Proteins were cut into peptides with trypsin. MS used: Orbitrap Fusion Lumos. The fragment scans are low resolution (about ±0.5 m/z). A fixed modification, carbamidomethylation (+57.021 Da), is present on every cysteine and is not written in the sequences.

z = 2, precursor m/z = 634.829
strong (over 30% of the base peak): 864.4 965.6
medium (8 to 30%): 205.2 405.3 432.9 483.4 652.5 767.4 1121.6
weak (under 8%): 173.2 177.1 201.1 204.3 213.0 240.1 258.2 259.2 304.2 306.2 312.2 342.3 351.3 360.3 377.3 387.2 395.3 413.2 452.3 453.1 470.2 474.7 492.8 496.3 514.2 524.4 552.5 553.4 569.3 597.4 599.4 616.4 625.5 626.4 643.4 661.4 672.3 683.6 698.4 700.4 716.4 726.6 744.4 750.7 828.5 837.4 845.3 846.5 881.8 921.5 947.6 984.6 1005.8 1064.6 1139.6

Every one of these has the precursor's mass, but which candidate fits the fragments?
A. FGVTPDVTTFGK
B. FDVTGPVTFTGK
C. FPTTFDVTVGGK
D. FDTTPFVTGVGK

Candidate A.

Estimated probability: 0.99
Explained peaks:
864.4  y8
965.6  y9
1121.6  y11
432.9  y8^2+
767.4  y7
405.3  b4
652.5  y6
483.4  y9^2+
205.2  b2
304.2  b3
387.2  b4-H2O
553.4  y5
1064.6  y10
452.3  y4
351.3  y3
846.5  y8-H2O
947.6  y9-H2O
453.1  y4 13C